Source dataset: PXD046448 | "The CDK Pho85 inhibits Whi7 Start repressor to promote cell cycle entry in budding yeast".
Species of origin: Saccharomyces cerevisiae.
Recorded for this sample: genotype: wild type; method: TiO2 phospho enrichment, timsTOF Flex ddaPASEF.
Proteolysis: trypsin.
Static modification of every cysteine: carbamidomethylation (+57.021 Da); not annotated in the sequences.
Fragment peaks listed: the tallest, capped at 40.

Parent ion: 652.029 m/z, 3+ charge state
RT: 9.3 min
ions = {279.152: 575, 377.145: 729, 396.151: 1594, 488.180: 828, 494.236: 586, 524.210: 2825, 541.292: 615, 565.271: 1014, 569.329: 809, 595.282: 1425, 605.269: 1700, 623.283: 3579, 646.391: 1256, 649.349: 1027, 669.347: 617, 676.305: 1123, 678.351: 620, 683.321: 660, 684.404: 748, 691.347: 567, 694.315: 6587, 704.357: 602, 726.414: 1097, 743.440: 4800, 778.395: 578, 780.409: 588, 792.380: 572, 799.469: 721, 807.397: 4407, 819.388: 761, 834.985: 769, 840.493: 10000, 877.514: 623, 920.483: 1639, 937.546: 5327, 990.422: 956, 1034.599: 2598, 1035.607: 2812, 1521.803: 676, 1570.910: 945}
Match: EHEQVALIPPPPTEKIR (confident)
Modified residues: none
Molecular formula: C88H144N24O26
Calculated monoisotopic mass: 1953.0684 Da
Intensity explained: 77%
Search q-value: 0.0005
From protein: Protein SRL3 (SRL3, P36167)
Residues: 139-155
Organism: Saccharomyces cerevisiae
Measured neutral mass: 1953.065 Da
Order not shown by the fragments: E1-E3, T13-R17
Annotated peaks: b3 at 396.151; internal HEQV at 494.236; b4 at 524.210; internal PTEKI at 569.329; a5 at 595.282; b5-H2O at 605.269; b5 at 623.283; y5 at 646.391; b6-H2O at 676.305; b6 at 694.315; y6-NH3 at 726.414; y6 at 743.440; b7 at 807.397; y7 at 840.493; b8 at 920.483; y8 at 937.546; y9 at 1034.599; y9 M+1 at 1035.607